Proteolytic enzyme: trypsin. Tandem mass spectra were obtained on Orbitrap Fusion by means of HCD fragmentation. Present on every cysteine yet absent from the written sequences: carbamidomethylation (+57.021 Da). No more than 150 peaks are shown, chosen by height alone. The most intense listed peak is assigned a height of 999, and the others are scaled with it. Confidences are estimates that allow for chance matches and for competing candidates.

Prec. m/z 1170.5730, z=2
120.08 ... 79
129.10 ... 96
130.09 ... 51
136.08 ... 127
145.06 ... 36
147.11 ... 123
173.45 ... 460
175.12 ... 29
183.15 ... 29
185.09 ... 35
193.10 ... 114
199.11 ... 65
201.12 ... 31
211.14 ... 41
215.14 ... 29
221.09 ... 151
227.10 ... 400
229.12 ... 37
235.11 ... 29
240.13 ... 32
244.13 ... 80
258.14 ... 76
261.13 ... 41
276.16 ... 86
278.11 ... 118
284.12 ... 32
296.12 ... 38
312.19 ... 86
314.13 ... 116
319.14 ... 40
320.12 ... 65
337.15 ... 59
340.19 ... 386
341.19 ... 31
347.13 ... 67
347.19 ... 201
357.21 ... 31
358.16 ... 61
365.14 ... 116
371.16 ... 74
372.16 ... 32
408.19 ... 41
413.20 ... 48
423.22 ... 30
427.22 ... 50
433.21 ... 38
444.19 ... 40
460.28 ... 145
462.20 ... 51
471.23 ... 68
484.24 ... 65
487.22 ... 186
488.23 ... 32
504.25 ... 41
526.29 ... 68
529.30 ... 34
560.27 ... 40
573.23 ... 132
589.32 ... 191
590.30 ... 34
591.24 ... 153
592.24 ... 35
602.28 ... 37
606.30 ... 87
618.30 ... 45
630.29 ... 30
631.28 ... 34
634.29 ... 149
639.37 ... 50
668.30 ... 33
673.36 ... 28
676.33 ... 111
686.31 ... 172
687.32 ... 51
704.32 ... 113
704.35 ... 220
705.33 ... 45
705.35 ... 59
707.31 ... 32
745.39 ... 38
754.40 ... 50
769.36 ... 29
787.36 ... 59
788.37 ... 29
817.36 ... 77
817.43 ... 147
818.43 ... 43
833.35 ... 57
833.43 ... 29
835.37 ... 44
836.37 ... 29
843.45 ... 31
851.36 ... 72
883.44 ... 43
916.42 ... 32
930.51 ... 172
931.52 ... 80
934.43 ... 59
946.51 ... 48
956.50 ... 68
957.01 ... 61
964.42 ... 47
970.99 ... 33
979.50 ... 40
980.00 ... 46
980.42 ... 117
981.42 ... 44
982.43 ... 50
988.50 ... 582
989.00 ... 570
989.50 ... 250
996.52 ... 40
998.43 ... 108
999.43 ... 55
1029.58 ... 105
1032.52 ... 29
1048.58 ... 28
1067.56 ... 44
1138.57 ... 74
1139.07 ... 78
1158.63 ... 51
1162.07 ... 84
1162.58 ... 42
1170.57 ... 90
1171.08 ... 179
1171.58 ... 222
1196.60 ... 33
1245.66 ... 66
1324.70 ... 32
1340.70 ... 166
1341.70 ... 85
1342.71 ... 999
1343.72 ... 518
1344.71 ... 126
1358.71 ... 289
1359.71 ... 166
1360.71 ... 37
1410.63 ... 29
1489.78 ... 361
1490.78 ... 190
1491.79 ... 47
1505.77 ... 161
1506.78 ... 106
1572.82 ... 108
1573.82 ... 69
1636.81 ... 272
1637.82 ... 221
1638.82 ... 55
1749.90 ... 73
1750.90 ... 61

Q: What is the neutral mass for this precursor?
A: Take the m/z, subtract 1.00728, multiply what remains by 2, and you get 2339.131 Da.

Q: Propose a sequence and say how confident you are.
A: GYGSPEIM(ox)FPSEVLIDELAEK 99%

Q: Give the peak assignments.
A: [(120.08, "imm(F)"), (129.10, "y1-H2O"), (130.09, "y1-NH3"), (136.08, "imm(Y)"), (145.06, "int(GS)"), (147.11, "y1"), (185.09, "int(SP)"), (193.10, "a2"), (199.11, "int(PE-CO)"), (201.12, "int(EV-CO)"), (221.09, "b2"), (227.10, "int(PE)"), (229.12, "int(EV)"), (258.14, "y2-H2O"), (261.13, "int(IM(ox))"), (276.16, "y2"), (278.11, "b3"), (296.12, "int(SPE-H2O)"), (314.13, "int(SPE)"), (337.15, "a4"), (340.19, "int(PEI)"), (341.19, "int(PEI) isotope"), (347.13, "b4-H2O"), (347.19, "y3"), (358.16, "int(IDE)"), (365.14, "b4"), (371.16, "int(GSPE)"), (372.16, "int(GSPE) isotope"), (408.19, "int(IM(ox)F)"), (413.20, "int(PSEV)"), (427.22, "int(SPEI)"), (444.19, "b5-H2O"), (460.28, "y4"), (462.20, "b5"), (487.22, "int(PEIM(ox))"), (488.23, "int(PEIM(ox)) isotope"), (526.29, "int(PSEVL)"), (573.23, "b6-H2O"), (589.32, "y5"), (591.24, "b6"), (592.24, "b6 isotope"), (634.29, "int(PEIM(ox)F)"), (639.37, "int(PSEVLI)"), (676.33, "a7"), (686.31, "b7-H2O"), (687.32, "b7-H2O isotope"), (704.32, "b7"), (704.35, "y6"), (705.33, "b7 isotope"), (705.35, "y6 isotope"), (745.39, "y13(2+)"), (787.36, "b8-CH4SO"), (788.37, "b8-CH4SO isotope"), (817.43, "y7"), (818.43, "y7 isotope"), (833.35, "b8-H2O"), (851.36, "b8"), (930.51, "y8"), (931.52, "y8 isotope"), (934.43, "b9-CH4SO"), (956.50, "y17-CH4SO(2+)"), (957.01, "y17-CH4SO(2+) isotope"), (979.50, "y17-H2O(2+)"), (980.00, "y17-H2O(2+) isotope"), (980.42, "b9-H2O"), (981.42, "b9-H2O isotope"), (982.43, "b9-H2O 2nd isotope"), (988.50, "y17(2+)"), (989.00, "y17(2+) isotope"), (989.50, "y17(2+) 2nd isotope"), (998.43, "b9"), (999.43, "b9 isotope"), (1029.58, "y9"), (1138.57, "p-CH4SO(2+)"), (1139.07, "p-CH4SO(2+) isotope"), (1158.63, "y10"), (1170.57, "p(2+)"), (1171.08, "p(2+) isotope"), (1171.58, "p(2+) 2nd isotope"), (1245.66, "y11"), (1324.70, "y12-H2O"), (1342.71, "y12"), (1343.72, "y12 isotope"), (1344.71, "y12 2nd isotope"), (1410.63, "b13"), (1489.78, "y13"), (1490.78, "y13 isotope"), (1491.79, "y13 2nd isotope"), (1572.82, "y14-CH4SO"), (1573.82, "y14-CH4SO isotope"), (1749.90, "y15"), (1750.90, "y15 isotope")]

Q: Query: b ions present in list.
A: b2, b3, b4, b5, b6, b7, b8, b9 and b13.

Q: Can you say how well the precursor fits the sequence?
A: Error in ppm: +3.1 (calculated m/z 1170.5694).

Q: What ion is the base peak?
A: The ion y12 accounts for m/z 1342.71: the last 12 residues (PSEVLIDELAEK), charge 1+.